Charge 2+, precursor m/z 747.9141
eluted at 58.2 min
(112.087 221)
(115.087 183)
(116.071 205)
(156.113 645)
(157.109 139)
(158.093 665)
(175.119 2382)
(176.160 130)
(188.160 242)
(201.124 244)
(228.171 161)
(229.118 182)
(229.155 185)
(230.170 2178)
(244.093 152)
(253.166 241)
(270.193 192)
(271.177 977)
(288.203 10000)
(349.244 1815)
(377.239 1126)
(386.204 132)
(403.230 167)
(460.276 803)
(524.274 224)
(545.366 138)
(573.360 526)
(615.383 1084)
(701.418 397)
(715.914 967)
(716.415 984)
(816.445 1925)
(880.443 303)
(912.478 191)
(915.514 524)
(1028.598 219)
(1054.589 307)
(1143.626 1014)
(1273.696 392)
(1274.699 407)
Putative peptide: [TMT6plex]-FM[Oxidation]LQDVIDLR
Conf.: 50%
Other possibilities: [TMT6plex]-FM[Oxidation]LQDVLDLR (50%)
Mass alone cannot separate the I and L versions.
Precursor neutral mass: 1493.814 Da
Peak identities under the best match:
| m/z | ion |
|---|---|
| 112.087 | Imm-R-NH3 |
| 157.109 | y1-H2O |
| 158.093 | y1-NH3 |
| 175.119 | y1 |
| 201.124 | internal-ID-CO |
| 229.118 | internal-ID |
| 230.170 | cleaved tag |
| 244.093 | internal-QD |
| 270.193 | y2-H2O |
| 271.177 | y2-NH3 |
| 288.203 | y2 |
| 349.244 | a1 |
| 377.239 | b1 |
| 386.204 | y3-NH3 |
| 403.230 | y3 |
| 460.276 | b2-CH4SO |
| 524.274 | b2 |
| 573.360 | b3-CH4SO |
| 615.383 | y5 |
| 701.418 | b4-CH4SO |
| 715.914 | parent-CH4SO++ |
| 716.415 | parent-CH4SO++ iso1 |
| 816.445 | b5-CH4SO |
| 880.443 | b5 |
| 915.514 | b6-CH4SO |
| 1028.598 | b7-CH4SO |
| 1054.589 | y9-CH4SO |
| 1143.626 | b8-CH4SO |

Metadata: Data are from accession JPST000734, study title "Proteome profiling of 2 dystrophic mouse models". organism=Mus musculus. The sample: strain: C57BL/6 background; material: tibialis anterior muscle; health: mixed: healthy and Duchenne muscular dystrophy models; multiplexed genotypes: wild type, mdx, mdx52 (3 mice each); fraction: IEF fraction 27. The proteins underwent trypsin digestion. Instrument = Q Exactive; fragmentation = HCD.